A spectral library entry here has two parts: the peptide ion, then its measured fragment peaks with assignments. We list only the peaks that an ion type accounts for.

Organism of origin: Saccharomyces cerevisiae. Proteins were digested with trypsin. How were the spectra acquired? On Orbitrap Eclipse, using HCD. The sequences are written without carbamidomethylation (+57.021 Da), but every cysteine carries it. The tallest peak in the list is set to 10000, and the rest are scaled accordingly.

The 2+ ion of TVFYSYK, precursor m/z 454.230
173.128 = 10000 "a2"
201.123 = 1523 "b2"
310.176 = 1608 "y2"
380.160 = 1057 "internal FYS-H2O"
397.208 = 8120 "y3"
398.169 = 844 "internal FYS"
560.273 = 1175 "y4"
707.343 = 7573 "y5"
Probability: 90%

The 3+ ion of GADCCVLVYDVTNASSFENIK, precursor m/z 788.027
213.159 = 858 "internal VL"
216.097 = 1411 "a3"
244.091 = 1078 "b3"
260.195 = 842 "y2"
263.137 = 841 "internal VY"
279.097 = 3049 "internal YD"
374.238 = 2113 "y3"
378.165 = 2563 "internal VYD"
404.122 = 972 "b4"
420.136 = 1110 "internal CCV"
491.248 = 844 "internal LVYD"
503.280 = 1670 "y4"
533.219 = 948 "internal CCVL"
564.158 = 1113 "b5"
650.347 = 2450 "y5"
663.219 = 2581 "b6"
737.381 = 3987 "y6"
748.308 = 854 "a7"
776.304 = 4114 "b7"
824.413 = 10000 "y7"
875.373 = 5767 "b8"
895.451 = 4771 "y8"
992.464 = 1616 "y9-NH3"
1009.491 = 6367 "y9"
1038.437 = 927 "b9"
1039.446 = 1054 "b9 M+1"
1093.516 = 2324 "y10-NH3"
1110.536 = 6113 "y10"
1153.461 = 1877 "b10"
1209.607 = 1271 "y11"
1324.622 = 1245 "y12"
1487.683 = 879 "y13"
Probability: 99%

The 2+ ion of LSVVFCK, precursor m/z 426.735
173.128 = 3518 "a2"
201.123 = 2963 "b2"
282.181 = 1855 "b3-H2O"
286.176 = 1825 "internal SVV"
289.132 = 1179 "y2-H2O"
307.142 = 8157 "y2"
454.211 = 10000 "y3"
553.279 = 7205 "y4"
652.348 = 4740 "y5"
739.378 = 7454 "y6"
Probability: 99%

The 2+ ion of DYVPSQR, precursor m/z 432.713
175.118 = 599 "y1"
216.097 = 182 "internal SQ"
244.134 = 1113 "y4²⁺"
251.102 = 7134 "a2"
279.097 = 2639 "b2"
286.151 = 166 "y2-NH3"
293.669 = 119 "y5²⁺"
373.180 = 144 "y3-NH3"
378.166 = 135 "b3"
390.208 = 536 "y3"
469.250 = 345 "y4-H2O"
470.236 = 627 "y4-NH3"
487.261 = 10000 "y4"
569.305 = 107 "y5-NH3"
586.329 = 1844 "y5"
Probability: 99%

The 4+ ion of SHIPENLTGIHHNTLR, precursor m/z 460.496
175.119 = 2426 "y1"
225.098 = 6555 "b2"
320.680 = 2153 "y5²⁺"
338.182 = 9587 "b3"
389.209 = 7145 "y6²⁺"
474.262 = 7339 "y8²⁺"
503.294 = 3135 "y4"
524.785 = 10000 "y9²⁺"
564.276 = 1856 "b5"
640.352 = 8309 "y5"
678.320 = 5619 "b6"
777.407 = 2818 "y6"
Probability: 99%